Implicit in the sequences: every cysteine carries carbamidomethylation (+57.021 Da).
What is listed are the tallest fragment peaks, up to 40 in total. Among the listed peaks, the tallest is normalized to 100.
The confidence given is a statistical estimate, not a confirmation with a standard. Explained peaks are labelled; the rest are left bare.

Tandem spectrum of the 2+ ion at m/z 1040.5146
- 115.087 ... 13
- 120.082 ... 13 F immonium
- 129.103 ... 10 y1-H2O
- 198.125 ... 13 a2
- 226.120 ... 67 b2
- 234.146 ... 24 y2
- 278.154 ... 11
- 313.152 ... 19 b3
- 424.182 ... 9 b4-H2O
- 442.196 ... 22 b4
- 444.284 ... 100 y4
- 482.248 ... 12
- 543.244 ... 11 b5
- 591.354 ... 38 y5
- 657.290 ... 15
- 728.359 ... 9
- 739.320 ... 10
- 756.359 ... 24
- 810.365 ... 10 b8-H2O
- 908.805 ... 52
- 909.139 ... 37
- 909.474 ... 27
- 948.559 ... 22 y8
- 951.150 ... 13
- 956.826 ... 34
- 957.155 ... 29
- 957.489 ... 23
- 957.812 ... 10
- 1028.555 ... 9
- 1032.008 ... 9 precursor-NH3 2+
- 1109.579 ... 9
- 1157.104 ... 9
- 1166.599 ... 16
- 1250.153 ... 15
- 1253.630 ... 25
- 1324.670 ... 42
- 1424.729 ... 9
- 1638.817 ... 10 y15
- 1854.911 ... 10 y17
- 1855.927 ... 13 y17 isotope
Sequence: PQSETN(+0.98)VASGCPLFFPLSK (0.75); else PQSETNVASGCPLFFPLSK as its M+1 isotope (0.15)
Source protein: TNF receptor-associated factor 1 (TRAF1, Q13077) | Measured neutral mass: 2079.015 Da

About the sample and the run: The sample was obtained from Homo sapiens. The digesting enzyme was trypsin. Fragmentation type: HCD.